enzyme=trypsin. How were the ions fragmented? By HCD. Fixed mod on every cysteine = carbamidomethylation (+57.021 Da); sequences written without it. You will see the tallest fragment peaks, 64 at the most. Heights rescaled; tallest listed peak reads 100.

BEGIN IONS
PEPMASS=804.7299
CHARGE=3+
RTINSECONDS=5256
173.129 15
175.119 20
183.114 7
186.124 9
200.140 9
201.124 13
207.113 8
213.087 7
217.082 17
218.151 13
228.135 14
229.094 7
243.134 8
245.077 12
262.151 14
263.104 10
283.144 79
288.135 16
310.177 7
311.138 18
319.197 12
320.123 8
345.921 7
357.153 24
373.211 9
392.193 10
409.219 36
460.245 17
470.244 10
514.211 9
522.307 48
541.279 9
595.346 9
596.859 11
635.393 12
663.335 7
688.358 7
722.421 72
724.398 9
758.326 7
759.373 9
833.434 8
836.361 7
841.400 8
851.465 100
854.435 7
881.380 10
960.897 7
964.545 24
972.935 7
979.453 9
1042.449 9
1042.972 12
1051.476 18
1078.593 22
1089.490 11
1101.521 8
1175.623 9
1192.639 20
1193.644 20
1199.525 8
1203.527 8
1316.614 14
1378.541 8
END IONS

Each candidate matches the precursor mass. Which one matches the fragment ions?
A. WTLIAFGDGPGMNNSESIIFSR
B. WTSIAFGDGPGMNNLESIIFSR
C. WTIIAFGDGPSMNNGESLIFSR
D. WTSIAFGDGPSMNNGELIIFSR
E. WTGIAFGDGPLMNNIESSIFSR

B
The counts of b and y ions that match are 8 for A, 12 for B, 8 for C, 6 for D and 5 for E.

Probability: 99%
Peak labels:
- 175.119: y1
- 262.151: y2
- 409.219: y3
- 522.307: y4
- 635.393: y5
- 722.421: y6
- 851.465: y7
- 964.545: y8
- 1078.593: y9
- 1192.639: y10
- 288.135: b2
- 1089.490: b11
- 392.193: y3-NH3
- 759.373: y14-NH3++
- 357.153: b3-H2O
- 470.244: b4-H2O
- 541.279: b5-H2O
- 173.129: int SI-CO
- 183.114: int SI-H2O
- 200.140: int NL-CO
- 201.124: int SI
- 217.082: int ES
- 228.135: int NL
- 229.094: int NN
- 243.134: int LE
- 320.123: int FGD
- 373.211: int TSIA
- 514.211: int PGMNN
- 1193.644: y10 isotope